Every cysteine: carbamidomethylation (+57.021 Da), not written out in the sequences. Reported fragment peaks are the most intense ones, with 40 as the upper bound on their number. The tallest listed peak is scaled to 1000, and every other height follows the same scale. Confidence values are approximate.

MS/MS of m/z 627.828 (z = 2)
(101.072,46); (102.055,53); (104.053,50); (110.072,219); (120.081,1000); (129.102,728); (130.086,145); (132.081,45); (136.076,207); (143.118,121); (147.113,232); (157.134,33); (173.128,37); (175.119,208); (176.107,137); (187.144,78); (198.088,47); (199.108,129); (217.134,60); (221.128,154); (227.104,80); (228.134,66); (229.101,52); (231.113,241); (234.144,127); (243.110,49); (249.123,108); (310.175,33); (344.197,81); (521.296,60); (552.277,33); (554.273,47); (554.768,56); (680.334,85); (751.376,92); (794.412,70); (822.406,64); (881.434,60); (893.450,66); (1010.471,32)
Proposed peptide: FTLAAAGANQYK
Estimated confidence: secure, 99%
Mods: none
Share of listed intensity explained: 64%
Backbone bonds with an ion: 8 of 11
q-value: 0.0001
Annotation: y1 = 147.113 | y2 = 310.175 | y4 = 552.277 | y6 = 680.334 | y7 = 751.376 | y8 = 822.406 | y9 = 893.450 | b2 = 249.123 | y1-H2O = 129.102 | y1-NH3 = 130.086 | b2-H2O = 231.113 | b3-H2O = 344.197 | a2 = 221.128 | NQ internal = 243.110 | Q immonium = 101.072 | F immonium = 120.081 | Y immonium = 136.076

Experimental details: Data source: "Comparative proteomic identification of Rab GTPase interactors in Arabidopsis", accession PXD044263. The sample derives from Arabidopsis thaliana. Proteolysis was carried out with trypsin. MS instrument: Q Exactive.